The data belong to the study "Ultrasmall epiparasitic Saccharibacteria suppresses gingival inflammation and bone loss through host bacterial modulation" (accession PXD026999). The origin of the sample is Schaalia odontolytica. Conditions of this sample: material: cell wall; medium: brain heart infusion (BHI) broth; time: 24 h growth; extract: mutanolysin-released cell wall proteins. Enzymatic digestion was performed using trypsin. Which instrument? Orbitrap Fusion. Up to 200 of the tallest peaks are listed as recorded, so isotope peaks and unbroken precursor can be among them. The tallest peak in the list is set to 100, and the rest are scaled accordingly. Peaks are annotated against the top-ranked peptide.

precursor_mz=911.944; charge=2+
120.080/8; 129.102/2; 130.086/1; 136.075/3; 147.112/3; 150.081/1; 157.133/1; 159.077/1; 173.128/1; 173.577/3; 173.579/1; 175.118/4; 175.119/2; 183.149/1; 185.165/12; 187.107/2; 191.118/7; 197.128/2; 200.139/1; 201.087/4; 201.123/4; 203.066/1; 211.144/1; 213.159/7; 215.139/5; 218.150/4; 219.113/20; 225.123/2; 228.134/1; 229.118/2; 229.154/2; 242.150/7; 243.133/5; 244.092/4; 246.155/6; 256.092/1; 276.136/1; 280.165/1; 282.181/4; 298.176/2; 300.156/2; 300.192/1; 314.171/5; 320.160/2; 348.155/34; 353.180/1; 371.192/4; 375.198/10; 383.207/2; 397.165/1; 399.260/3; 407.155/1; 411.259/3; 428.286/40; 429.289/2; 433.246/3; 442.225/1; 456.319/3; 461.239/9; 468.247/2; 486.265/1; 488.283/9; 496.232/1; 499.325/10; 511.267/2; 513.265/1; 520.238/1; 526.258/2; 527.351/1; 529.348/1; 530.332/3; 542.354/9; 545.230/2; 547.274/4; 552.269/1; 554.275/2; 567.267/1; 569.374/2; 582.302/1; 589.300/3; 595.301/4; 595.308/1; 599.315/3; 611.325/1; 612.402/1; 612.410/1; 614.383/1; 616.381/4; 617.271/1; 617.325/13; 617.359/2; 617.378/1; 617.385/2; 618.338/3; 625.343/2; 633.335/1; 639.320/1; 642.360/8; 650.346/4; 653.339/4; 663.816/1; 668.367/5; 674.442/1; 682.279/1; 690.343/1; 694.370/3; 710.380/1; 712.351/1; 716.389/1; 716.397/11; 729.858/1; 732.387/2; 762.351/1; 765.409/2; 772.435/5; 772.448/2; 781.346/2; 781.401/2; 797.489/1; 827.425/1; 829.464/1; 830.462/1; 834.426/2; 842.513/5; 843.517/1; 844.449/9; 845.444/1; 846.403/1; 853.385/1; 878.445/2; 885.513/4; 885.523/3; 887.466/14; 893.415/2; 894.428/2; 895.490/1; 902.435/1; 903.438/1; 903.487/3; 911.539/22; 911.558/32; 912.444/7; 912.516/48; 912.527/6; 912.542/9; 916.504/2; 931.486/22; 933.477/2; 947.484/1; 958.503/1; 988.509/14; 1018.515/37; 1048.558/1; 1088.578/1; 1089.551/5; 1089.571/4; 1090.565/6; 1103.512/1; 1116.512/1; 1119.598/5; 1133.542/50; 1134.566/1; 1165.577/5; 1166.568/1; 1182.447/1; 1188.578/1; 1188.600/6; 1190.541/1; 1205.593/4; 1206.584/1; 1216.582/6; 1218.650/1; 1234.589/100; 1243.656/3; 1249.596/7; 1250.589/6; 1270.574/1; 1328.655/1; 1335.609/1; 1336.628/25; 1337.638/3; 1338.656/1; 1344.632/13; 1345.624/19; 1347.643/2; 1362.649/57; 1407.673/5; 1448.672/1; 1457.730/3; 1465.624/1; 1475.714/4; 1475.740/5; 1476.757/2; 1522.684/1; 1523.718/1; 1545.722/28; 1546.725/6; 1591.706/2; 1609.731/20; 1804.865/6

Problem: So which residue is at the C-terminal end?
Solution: Arginine, symbol R.

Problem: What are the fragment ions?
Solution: y1 +R at 175.118; y2 +A at 246.155; y3 +E at 375.198; y4 +I at 488.283; y5 +E at 617.325; y6 +V at 716.397; y7 +Q at 844.449; y8 +S at 931.486; y9 +S at 1018.515; y10 +D at 1133.542; y11 +T at 1234.589; y12 +Q at 1362.649; y13 +L at 1475.740; b2 +FA at 219.113; b3 +E at 348.155; b4 +L at 461.239; b5 +Q at 589.300; b6 +T at 690.343; b12 at 1335.609; y5-H2O at 599.315; y7-NH3 at 827.425; y10-NH3 at 1116.512; y11-H2O at 1216.582; y12-H2O at 1344.632; y12-NH3 at 1345.624; y13-H2O at 1457.730; y13-NH3++ at 729.858; a2 at 191.118; a3 at 320.160; a4 at 433.246; internal QV-CO at 200.139; internal AE at 201.087; internal VE-CO at 201.123; internal DS at 203.066; internal EL-CO at 215.139; internal EL-H2O at 225.123; internal QV at 228.134; internal VE at 229.118; internal LQ at 242.150; internal EL at 243.133; internal AEL at 314.171; internal ELQ-H2O at 353.180; internal ELQ at 371.192; F immonium at 120.080

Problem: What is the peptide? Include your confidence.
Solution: FAELQTDSSQVEIEAR (confidence 99%)

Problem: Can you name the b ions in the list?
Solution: b2, b3, b4, b5, b6 and b12.

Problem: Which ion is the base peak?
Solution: m/z 1234.589 is labelled y11, which refers to the last 11 residues (TDSSQVEIEAR), charge 1+.

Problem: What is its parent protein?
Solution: PspA/IM30 family protein (FOC40_02815, A0A857A5Y8), residues 215 to 230; it is shared, with other genes numbering 1.

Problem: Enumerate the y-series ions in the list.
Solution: y1, y2, y3, y4, y5, y6, y7, y8, y9, y10, y11, y12 and y13.